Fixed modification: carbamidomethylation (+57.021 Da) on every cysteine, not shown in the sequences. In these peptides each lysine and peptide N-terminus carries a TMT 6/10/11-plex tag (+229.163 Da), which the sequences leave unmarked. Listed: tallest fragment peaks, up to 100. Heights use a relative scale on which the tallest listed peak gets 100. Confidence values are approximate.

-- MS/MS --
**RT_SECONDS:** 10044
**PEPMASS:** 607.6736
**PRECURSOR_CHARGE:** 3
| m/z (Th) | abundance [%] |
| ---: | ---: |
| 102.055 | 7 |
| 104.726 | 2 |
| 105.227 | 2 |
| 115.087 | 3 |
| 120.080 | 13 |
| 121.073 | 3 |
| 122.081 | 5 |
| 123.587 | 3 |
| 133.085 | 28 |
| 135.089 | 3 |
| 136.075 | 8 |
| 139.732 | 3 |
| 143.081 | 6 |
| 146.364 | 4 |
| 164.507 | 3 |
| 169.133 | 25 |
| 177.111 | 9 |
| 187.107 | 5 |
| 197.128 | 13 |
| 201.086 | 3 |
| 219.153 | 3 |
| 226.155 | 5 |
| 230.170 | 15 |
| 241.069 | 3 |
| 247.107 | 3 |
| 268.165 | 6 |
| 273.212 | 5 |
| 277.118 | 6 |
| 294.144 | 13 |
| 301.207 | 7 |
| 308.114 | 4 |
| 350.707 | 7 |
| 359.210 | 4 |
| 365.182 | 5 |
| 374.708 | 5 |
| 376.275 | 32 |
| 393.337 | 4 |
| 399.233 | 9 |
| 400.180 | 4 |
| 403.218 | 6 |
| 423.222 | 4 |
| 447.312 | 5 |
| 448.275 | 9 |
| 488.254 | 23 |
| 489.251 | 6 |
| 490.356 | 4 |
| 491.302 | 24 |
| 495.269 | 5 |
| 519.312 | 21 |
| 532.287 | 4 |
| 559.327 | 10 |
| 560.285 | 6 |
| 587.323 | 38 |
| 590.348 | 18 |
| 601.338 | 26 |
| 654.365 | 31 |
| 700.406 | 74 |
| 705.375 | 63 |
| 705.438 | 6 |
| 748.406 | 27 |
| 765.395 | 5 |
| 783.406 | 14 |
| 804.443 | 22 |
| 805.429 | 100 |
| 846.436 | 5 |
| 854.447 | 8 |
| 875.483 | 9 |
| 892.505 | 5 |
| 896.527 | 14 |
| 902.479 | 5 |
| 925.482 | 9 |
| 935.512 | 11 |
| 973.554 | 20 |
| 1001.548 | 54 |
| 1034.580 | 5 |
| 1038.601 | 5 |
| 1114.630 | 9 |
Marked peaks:
376.275 → y1+ +K
491.302 → y2+ +D
654.365 → y3+ +Y
783.406 → y4+ +E
854.447 → y5+ +A
925.482 → y6+ +A
359.210 → b1+ +E
488.254 → b2+ +E
587.323 → b3+ +V
700.406 → b4+ +I
896.527 → b6+ +PV
1038.601 → b8+ +AA
765.395 → y4-H2O+
559.327 → a3+
268.165 → int. PVA
102.055 → E immonium
136.075 → Y immonium
230.170 → whole tag
Matches:
* EEVIPVAAEYDK [0.99]
Modifications: only the fixed ones; Monoisotopic mass: 1819.9973 Da; Mass error: +0.9 ppm; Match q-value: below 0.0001; Protein: Medium-chain specific acyl-CoA dehydrogenase, mitochondrial (ALDH1A3, A0ABI7Y1A1); Location: 118-129; Observed mass: 1819.999 Da; Residues whose order the peaks leave open: P5-V6

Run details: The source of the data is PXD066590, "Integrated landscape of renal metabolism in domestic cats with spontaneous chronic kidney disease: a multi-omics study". The sample originates from Felis catus. Recorded for this sample: material: kidney cortex. Enzyme: trypsin. The instrument in this experiment was Orbitrap Fusion Lumos.